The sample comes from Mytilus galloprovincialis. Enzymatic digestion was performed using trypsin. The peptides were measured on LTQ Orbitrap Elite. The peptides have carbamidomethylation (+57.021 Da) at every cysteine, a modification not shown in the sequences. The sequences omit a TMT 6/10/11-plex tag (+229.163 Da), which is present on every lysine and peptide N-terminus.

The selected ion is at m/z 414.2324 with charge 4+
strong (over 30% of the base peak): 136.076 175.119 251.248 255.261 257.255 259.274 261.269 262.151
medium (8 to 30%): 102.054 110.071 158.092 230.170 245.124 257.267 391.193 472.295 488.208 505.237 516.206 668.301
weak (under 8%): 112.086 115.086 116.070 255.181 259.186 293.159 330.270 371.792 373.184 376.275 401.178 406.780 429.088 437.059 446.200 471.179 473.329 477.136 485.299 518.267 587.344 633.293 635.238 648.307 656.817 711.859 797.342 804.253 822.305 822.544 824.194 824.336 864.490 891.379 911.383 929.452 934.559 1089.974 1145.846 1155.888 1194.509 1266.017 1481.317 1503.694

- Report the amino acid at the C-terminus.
  Residue: arginine (R).

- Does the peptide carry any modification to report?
  Nope.

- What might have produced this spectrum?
  RKNEYNESR - high

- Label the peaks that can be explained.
  175.119 y1; 262.151 y2; 391.193 y3; 505.237 y4; 668.301 y5; 797.342 y6; 911.383 y7; 158.092 y1-NH3; 245.124 y2-NH3; 373.184 y3-H2O; 488.208 y4-NH3; 485.299 b4-NH3²⁺; 102.054 E immonium; 112.086 R-NH3 immonium; 136.076 Y immonium; 230.170 intact tag

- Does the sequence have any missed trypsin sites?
  2 skipped, after R1 and K2.